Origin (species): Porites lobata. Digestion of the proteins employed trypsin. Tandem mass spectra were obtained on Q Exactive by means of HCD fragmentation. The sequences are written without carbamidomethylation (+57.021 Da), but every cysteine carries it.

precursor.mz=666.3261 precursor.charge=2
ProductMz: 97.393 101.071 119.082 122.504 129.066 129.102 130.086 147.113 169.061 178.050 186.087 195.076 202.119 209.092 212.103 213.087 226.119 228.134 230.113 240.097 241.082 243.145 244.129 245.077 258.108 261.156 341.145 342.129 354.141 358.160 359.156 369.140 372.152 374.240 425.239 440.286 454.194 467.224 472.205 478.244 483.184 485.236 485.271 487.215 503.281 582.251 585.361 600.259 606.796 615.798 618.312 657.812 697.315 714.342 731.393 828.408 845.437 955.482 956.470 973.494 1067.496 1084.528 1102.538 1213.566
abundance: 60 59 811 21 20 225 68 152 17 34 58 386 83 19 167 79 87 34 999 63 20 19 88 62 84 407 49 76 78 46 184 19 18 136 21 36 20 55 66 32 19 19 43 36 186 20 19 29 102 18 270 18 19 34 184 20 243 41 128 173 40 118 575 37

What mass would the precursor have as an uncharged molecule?
It comes to 1330.638 Da, via (m/z − 1.00728) × 2.

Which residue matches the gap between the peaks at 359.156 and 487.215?
The two peaks differ by 128.059; this matches glutamine (Q), residue mass 128.059.

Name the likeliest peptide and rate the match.
TQEQNLDEINK
Confidence in the match: 0.99

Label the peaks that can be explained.
Q immonium: 101.07
y1-H2O: 129.10
y1-NH3: 130.09
y1: 147.11
a2: 202.12
b2-H2O: 212.10
b2-NH3: 213.09
internal-NL: 228.13
b2: 230.11
internal-QE-H2O: 240.10
y2-H2O: 243.15
y2-NH3: 244.13
internal-DE: 245.08
internal-QE: 258.11
y2: 261.16
b3-H2O: 341.15
b3-NH3: 342.13
internal-EQN-H2O: 354.14
internal-LDE: 358.16
b3: 359.16
internal-EQN: 372.15
y3: 374.24
internal-NLDE: 472.21
y8-H2O++: 478.24
internal-EQNL: 485.24
y4-H2O: 485.27
b4: 487.22
y4: 503.28
y10-H2O++: 606.80
y10++: 615.80
y5: 618.31
prec-NH3++: 657.81
b6-NH3: 697.32
b6: 714.34
y6: 731.39
y7-NH3: 828.41
y7: 845.44
y8-H2O: 955.48
y8-NH3: 956.47
y8: 973.49
y9-H2O: 1084.53
y9: 1102.54
y10-NH3: 1213.57

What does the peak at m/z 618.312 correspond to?
The identity of the m/z 618.312 peak is y5: the last 5 residues (DEINK), charge 1+.

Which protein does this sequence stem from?
EF-hand domain-containing protein (PLOB_00001529, A0ABN8Q2R1), residues 18 to 28.

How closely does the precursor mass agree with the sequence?
Theory gives m/z 666.3255; the error is then +0.9 ppm.